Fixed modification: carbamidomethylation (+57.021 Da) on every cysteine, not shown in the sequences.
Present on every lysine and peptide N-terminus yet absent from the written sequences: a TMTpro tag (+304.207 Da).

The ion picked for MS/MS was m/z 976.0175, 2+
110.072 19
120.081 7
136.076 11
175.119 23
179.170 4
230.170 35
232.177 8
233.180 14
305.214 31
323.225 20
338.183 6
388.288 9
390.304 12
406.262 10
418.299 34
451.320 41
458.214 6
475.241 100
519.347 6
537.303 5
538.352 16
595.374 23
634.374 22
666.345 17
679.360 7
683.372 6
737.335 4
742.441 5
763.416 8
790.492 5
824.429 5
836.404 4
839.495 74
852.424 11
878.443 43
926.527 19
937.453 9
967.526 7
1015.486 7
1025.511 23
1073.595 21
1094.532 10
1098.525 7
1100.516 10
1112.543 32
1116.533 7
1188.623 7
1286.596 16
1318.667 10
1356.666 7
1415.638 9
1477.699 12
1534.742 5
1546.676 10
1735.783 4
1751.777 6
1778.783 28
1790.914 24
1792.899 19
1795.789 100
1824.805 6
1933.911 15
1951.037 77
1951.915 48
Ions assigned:
mz,ion
451.32,y1 +K
538.35,y2 +S
595.37,y3 +G
742.44,y4 +F
839.50,y5 +P
926.53,y6 +S
1073.60,y7 +F
537.30,y7^2
1188.62,y8 +D
418.30,b1 +L
519.35,b2 +T
634.37,b3 +D
763.42,b4 +E
878.44,b5 +D
1025.51,b6 +F
1112.54,b7 +S
1356.67,b9 +PF
1094.53,b7-H2O
390.30,a1
1951.04,parent
120.08,imm(F)
305.21,cleaved tag
Putative peptide: LTDEDFSPFGSK
Confidence: near certain, 99%
Modified residues: only the fixed ones
Calculated mass: 1950.0232 Da
Matched intensity: 43%
Cleavages seen: 11 of 11
Source protein: WASH complex subunit 2-like isoform X1 (LOC103061555, A0A9F5J0U5)
Location: 28-39
Protein's organism: Python bivittatus
Residues the ladder does not order: none

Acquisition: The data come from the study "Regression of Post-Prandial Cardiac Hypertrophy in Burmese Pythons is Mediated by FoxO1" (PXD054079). Sample source (organism): Python bivittatus. The sample: material: heart ventricle tissue; mixed: pooled feeding timepoints (TMT multiplex). Cleavage enzyme: trypsin. Acquisition instrument: Q Exactive HF-X. Fragments with a clear isotope pattern were recalculated as singly charged ions.